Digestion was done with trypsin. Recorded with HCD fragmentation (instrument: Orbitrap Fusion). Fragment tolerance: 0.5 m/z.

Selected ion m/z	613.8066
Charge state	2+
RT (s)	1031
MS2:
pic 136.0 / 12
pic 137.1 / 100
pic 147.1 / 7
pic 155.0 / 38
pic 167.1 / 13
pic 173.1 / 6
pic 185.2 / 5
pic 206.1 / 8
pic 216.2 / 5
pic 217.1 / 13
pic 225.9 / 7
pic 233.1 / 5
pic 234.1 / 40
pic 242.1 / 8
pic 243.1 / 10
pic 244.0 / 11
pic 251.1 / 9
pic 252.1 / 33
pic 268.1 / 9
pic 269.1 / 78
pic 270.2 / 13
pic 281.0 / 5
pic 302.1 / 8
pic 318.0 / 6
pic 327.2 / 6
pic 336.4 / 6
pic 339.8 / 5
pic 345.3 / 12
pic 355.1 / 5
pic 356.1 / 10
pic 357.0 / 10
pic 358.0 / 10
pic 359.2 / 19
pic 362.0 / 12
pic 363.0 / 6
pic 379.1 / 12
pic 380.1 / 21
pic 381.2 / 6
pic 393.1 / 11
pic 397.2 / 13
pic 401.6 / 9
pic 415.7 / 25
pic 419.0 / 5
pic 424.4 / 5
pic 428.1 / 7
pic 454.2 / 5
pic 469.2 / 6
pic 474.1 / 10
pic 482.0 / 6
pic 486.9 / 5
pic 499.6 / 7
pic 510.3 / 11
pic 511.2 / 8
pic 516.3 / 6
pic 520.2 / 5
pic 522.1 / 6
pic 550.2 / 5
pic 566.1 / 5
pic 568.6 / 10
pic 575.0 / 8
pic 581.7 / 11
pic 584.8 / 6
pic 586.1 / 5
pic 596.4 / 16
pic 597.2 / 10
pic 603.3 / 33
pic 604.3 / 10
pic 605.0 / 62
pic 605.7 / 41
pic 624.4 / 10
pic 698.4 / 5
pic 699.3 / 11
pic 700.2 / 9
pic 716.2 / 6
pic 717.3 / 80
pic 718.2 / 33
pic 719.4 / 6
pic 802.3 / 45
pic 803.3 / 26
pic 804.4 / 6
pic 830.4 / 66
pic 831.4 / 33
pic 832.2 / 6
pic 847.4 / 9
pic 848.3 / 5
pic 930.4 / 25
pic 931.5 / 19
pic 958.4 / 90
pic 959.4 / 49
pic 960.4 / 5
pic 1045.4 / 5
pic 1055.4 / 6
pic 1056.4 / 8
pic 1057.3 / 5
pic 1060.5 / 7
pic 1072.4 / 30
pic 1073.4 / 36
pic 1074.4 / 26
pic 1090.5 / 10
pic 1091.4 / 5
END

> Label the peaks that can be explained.
155.0 y1, 269.1 y2, 397.2 y3, 510.3 y4, 624.4 y5, 1060.5 y8, 327.2 b2, 474.1 b3, 603.3 b4, 717.3 b5, 359.2 b5^2, 830.4 b6, 415.7 b6^2, 958.4 b7, 1072.4 b8, 137.1 y1-H2O, 251.1 y2-H2O, 252.1 y2-NH3, 379.1 y3-H2O, 380.1 y3-NH3, 586.1 b4-NH3, 699.3 b5-H2O, 1055.4 b8-NH3, 930.4 a7, 605.0 precursor-H2O^2, 381.2 y3-NH3 M+1, 604.3 b4 M+1, 718.2 b5 M+1, 831.4 b6 M+1, 959.4 b7 M+1

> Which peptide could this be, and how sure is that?
R[Label:13C(6)15N(4)]C[Carbamidomethyl]FENLQNK[Label:13C(6)15N(2)] (confidence 0.99)

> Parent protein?
Ubiquitin carboxyl-terminal hydrolase 6 (UBP6, P43593), residues 166 to 174.

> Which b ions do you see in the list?
b2, b3, b4, b5, b6, b7 and b8.

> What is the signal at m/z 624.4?
m/z 624.4 is labelled y5, which refers to the last 5 residues (NLQNK), charge 1+.